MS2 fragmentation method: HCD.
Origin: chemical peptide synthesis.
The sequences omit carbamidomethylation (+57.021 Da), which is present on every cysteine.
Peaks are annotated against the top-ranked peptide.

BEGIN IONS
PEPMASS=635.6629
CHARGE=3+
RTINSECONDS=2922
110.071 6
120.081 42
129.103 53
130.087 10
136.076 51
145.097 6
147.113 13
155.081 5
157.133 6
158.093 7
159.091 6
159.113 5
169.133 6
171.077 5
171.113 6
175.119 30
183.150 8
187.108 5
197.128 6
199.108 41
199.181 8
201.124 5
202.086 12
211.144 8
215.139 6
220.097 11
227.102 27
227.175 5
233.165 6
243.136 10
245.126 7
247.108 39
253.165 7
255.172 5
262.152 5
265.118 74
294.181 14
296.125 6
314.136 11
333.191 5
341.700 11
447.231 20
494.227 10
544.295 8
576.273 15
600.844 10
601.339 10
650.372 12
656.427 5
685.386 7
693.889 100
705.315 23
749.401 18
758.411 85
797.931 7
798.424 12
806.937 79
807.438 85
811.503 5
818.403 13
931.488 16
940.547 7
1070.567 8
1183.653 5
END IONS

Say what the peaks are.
{"y1": 175.119, "y2": 262.152, "y4": 447.231, "y5": 576.273, "y8": 931.488, "y11²⁺": 650.372, "y12²⁺": 693.889, "y13²⁺": 758.411, "y14²⁺": 806.937, "b6": 705.315, "b7": 818.403, "b9²⁺": 544.295, "b10²⁺": 600.844, "y1-NH3": 158.093, "y2-NH3": 245.126, "y12-NH3²⁺": 685.386, "y13-H2O²⁺": 749.401, "y14-H2O²⁺": 797.931, "y14-NH3²⁺": 798.424, "b9-NH3": 1070.567, "b10-NH3": 1183.653, "a2": 265.118, "internal-SV-CO": 159.113, "internal-SV": 187.108, "internal-PE-CO": 199.108, "internal-LI-CO": 199.181, "internal-IE-CO": 215.139, "internal-PE": 227.102, "internal-LI": 227.175, "internal-IE": 243.136, "internal-PES-H2O": 296.125, "internal-PES": 314.136, "immonium Y": 136.076, "y14²⁺ M+1": 807.438}

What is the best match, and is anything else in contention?
EYPESVIRLIEEANSR, confident

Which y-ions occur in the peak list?
y1, y2, y4, y5, y8, y11, y12, y13 and y14.